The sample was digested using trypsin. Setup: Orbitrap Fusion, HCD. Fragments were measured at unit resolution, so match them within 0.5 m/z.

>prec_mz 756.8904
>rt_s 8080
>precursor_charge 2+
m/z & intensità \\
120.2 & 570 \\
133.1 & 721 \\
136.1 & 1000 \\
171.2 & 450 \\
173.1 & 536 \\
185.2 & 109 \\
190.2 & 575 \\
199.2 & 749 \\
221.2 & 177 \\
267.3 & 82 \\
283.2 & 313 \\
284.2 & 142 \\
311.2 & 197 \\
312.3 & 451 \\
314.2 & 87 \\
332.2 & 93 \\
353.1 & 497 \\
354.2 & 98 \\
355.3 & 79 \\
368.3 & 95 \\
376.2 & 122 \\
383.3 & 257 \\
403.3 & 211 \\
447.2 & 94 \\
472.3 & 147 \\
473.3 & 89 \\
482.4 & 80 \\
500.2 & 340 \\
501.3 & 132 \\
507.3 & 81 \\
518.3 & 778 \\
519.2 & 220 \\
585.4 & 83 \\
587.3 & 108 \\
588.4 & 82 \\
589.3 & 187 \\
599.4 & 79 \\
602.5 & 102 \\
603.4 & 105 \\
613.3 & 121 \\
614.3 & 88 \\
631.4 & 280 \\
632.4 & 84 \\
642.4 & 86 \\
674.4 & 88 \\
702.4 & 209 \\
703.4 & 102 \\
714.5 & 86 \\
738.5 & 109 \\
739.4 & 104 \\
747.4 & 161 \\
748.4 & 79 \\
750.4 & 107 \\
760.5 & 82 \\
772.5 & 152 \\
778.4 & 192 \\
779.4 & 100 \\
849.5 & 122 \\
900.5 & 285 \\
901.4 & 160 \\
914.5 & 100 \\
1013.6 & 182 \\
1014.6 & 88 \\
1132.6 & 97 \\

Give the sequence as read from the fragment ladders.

The 2+ precursor ion, m/z 756.8904, has neutral mass 1511.766 Da.

y ladder (C-terminus first), start = water + proton (19.018):
y1 133.1: +114.1 = N
y2 190.2: +57.1 = G
y3 353.1: +162.9 = Y
y4 500.2: +147.1 = F
y5 613.3: +113.1 = L/I
MH+ exceeds the last y ion by 899.5, corresponding to an unresolved gap

b-ion series, N-terminus onward, starting at 1.007 (a proton):
b2 199.2: +198.2 = maybe P + T, or V + V; order not shown
b3 312.3: +113.1 = L/I
b4 383.3: +71.0 = A
b? 714.5: +331.2 = an unresolved gap
b? 900.5: +186.0 = maybe W, or A + D, or E + G, or S + V; order not shown
b? 1013.6: +113.1 = L/I

What the steps support is [198.2]LA[331.2][186.0]LFYGN; they leave the rest open. L stands for leucine or isoleucine, which have the same mass.

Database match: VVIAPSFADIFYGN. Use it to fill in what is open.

The gap of 198.2 is VV, calculated 198.137.
The gap of 331.2 is PSF, calculated 331.153.
The gap of 186.0 is AD, calculated 186.064.
Its calculated mass is 1511.766 Da, and the precursor gives 1511.766.

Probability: 99%
Peak labels: 120.2 immonium F, 133.1 y1, 136.1 immonium Y, 171.2 a2, 173.1 y2-NH3, 190.2 y2, 199.2 b2, 312.3 b3, 353.1 y3, 354.2 y3 isotope, 383.3 b4, 482.4 y4-H2O, 500.2 y4, 501.3 y4 isotope, 613.3 y5, 714.5 b7, 900.5 b9, 901.4 b9 isotope, 1013.6 b10, 1014.6 b10 isotope